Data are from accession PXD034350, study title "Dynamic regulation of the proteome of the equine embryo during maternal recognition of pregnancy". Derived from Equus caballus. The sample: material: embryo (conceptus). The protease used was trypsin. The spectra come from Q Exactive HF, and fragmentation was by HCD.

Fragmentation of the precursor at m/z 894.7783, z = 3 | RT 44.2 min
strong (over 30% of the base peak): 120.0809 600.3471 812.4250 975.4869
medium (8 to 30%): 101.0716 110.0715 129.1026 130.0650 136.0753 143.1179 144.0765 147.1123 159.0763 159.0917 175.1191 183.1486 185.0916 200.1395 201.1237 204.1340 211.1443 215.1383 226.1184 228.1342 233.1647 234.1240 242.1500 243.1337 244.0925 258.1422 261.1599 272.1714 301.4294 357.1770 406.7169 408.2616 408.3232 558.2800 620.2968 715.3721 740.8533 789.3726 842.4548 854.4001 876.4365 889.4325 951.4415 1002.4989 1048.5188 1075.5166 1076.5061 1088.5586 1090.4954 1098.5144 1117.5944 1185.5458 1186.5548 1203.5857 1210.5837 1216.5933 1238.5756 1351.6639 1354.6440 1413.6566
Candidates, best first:
* LQC(+57.02)RPFSWYLENIYPDSQIPR, near certain
Modifications: carbamidomethylation on C3
Molecular formula: C123H180N32O34S
Calculated mass: 2681.3060 Da
Bond coverage: 13 of 20
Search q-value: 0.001
Explained peaks:
101.0716,imm(Q)
120.0809,imm(F)
136.0753,imm(Y)
159.0917,imm(W)
175.1191,y1
183.1486,int IP-CO
200.1395,int NI-CO
211.1443,int IP
215.1383,int LE-CO
228.1342,int NI
242.1500,b2
243.1337,int LE
244.0925,int EN
272.1714,y2
357.1770,int LEN
406.7169,y7 2+
558.2800,b4
600.3471,y5
715.3721,y6
740.8533,b11 2+
812.4250,y7
889.4325,b7
975.4869,y8
1075.5166,b8
1076.5061,b17-H2O 2+
1210.5837,a9
1238.5756,b9
1351.6639,b10